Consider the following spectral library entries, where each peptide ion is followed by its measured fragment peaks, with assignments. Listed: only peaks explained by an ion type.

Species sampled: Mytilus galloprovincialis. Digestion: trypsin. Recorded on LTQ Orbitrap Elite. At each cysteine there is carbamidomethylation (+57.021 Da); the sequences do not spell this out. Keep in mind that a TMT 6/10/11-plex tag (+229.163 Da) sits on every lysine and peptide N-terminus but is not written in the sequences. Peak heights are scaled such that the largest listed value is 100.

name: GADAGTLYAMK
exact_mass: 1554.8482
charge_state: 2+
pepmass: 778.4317
Mz: [136.076,230.170,259.197,287.192,330.235,358.230,376.276,473.256,507.316,578.354,601.314,674.365,684.346,702.364,741.419,787.448,815.446,950.513,978.509,1012.562,1049.550,1083.604]
intensity: [14,100,8,6,6,8,30,57,18,20,11,12,10,38,35,8,43,15,38,10,36,14]
label: ["imm. Y","whole tag","a1","b1","a2","b2","y1","b3","y2","y3","b5","a6","b6-H2O","b6","y4","a7","b7","a8","b8","y7","b9","y8"]
Match confidence: very strong

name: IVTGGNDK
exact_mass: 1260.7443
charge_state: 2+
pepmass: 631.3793
Mz: [230.171,315.260,343.255,376.277,414.330,442.324,491.305,543.373,600.395,605.348,657.417,662.369,719.390,820.438,886.486,919.509]
intensity: [100,28,36,31,5,13,6,7,4,6,3,7,21,30,19,33]
label: ["whole tag","a1","b1","y1","a2","b2","y2","b3","b4","y3","b5","y4","y5","y6","b7","y7"]
Match confidence: very strong

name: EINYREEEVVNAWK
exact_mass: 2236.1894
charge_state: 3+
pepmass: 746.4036
Mz: [102.055,136.076,159.092,230.170,331.217,359.213,376.275,472.298,562.354,586.339,633.392,749.396,846.502,888.476,1146.553,1275.601,1292.627,1391.689]
intensity: [12,21,39,100,12,24,65,8,34,28,23,17,27,31,16,26,14,13]
label: ["imm. E","imm. Y","imm. W","whole tag","a1","b1","y1","b2","y2","b3","y3","b4","y5","b5-NH3","b7-NH3","b8-NH3","b8","b9"]
Match confidence: very strong

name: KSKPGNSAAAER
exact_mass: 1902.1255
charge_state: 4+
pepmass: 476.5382
Mz: [112.087,158.093,175.119,230.170,287.135,375.197,446.236,517.272,604.305,718.344,775.367,855.399,872.420]
intensity: [11,16,83,95,11,13,37,25,26,15,26,13,100]
label: ["imm. R-NH3","y1-NH3","y1","whole tag","y2-NH3","y3","y4","y5","y6","y7","y8","y9-NH3","y9"]
Match confidence: very strong

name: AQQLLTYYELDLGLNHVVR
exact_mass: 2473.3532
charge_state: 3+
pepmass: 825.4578
Mz: [110.071,136.075,175.119,230.170,429.265,557.322,670.406,783.488,794.460,856.541,866.528,884.540,907.547,1022.569,1047.601,1135.656,1210.656,1246.691,1264.687,1427.749]
intensity: [32,81,15,25,24,78,100,62,56,10,64,78,57,52,21,58,12,13,51,40]
label: ["imm. H","imm. Y","y1","whole tag","b2","b3","b4","b5","y7","a6","b6-H2O","b6","y8","y9","b7","y10","b8","y11-H2O","y11","y12"]
Match confidence: very strong